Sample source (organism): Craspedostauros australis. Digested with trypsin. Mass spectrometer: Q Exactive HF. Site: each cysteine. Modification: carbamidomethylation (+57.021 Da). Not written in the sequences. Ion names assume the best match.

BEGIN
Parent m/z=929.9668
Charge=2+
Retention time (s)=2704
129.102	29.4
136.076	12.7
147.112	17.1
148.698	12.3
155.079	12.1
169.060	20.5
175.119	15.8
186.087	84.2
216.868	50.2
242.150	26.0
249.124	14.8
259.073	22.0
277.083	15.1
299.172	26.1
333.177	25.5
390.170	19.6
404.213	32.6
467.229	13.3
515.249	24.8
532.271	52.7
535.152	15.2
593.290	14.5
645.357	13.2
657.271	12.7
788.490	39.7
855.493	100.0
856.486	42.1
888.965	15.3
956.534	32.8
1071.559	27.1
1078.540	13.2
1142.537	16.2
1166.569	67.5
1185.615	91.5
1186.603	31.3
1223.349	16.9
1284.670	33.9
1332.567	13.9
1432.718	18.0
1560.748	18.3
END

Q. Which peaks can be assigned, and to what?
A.
- y1, 147.112
- y3, 333.177
- y4, 404.213
- y5, 532.271
- y6, 645.357
- y8, 855.493
- y9, 956.534
- y10, 1071.559
- y11, 1185.615
- y12, 1284.670
- y14, 1560.748
- b2, 186.087
- b3, 299.172
- y1-H2O, 129.102
- y5-NH3, 515.249
- b2-NH3, 169.060
- internal QI, 242.150
- internal EM(ox)-H2O, 259.073
- internal EM(ox), 277.083
- internal IEM(ox), 390.170

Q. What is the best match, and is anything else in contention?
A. GQIEM(ox)VNDTPLIQAGEK (99%)

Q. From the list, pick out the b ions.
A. b2 and b3.

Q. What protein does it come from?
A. 60S acidic ribosomal protein P0 (CAUS1442_LOCUS12222, A0A7R9X0J0), residues 4 to 20.

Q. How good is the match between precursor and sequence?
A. The expected m/z is 929.9644, making the error +2.6 ppm.